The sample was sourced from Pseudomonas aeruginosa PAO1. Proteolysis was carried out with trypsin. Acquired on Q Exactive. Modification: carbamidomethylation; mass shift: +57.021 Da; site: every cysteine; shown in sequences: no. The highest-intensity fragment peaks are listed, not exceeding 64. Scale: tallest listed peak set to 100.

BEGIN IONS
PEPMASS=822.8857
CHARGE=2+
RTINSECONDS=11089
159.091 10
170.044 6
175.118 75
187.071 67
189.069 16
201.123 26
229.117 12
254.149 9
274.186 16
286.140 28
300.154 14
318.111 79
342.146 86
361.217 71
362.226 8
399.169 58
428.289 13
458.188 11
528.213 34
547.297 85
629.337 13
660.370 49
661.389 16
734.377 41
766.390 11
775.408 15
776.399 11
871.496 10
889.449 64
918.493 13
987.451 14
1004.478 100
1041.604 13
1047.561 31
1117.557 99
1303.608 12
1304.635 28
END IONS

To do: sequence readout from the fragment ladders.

With a charge of 2+, the precursor at m/z 822.8857 amounts to 1643.757 Da as a neutral molecule.

Stepping through the y ions from the C-terminus, beginning from water plus a proton (19.018):
y1 175.118: +156.100 = R
y2 274.186: +99.068 = V
y3 361.217: +87.031 = S
y4 547.297: +186.080 = W
y6 775.408: +228.111 = a gap that fits D + L/I, or E + V, or M + P (order open)
y7 889.449: +114.041 = N
y8 1004.478: +115.029 = D
y9 1117.557: +113.079 = L/I
y11 1303.608: +186.051 = a gap that fits A + D, or E + G (order open)
From the last y ion to the intact peptide (MH+): 341.16 = an unassigned stretch

b ladder (N-terminus first), start = proton (1.007):
b? 342.146: +341.139 = an unassigned stretch
b? 399.169: +57.023 = G
b? 528.213: +129.044 = E

Putting the steps together: [gap 341.139]GELDN[gap 228.111]WSVR. This is not a full sequence. L = Leu or Ile.

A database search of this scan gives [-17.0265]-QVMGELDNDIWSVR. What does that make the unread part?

- [-17.0265]-QVM: calculated 341.141, observed 341.139
- DI: calculated 228.111, observed 228.111
Whole peptide: calculated 1643.761 Da, measured 1643.757.

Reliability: 0.99
Fragment assignments: 159.09 (immonium W); 175.12 (y1); 189.07 (internal MG); 201.12 (internal LD-CO); 229.12 (internal LD); 274.19 (y2); 300.15 (internal GEL); 318.11 (internal MGE); 342.15 (b3); 361.22 (y3); 399.17 (b4); 458.19 (internal LDND); 528.21 (b5); 547.30 (y4); 775.41 (y6); 889.45 (y7); 987.45 (y8-NH3); 1004.48 (y8); 1117.56 (y9); 1303.61 (y11)
Apparently also in the isolation window: ADVEAVLASAGALGDFSFVPGEHPALHPGQTAR [z=4] - 187.07 (b2); 286.14 (b3); 629.34 (y6); 766.39 (y7); 1047.56 (y10)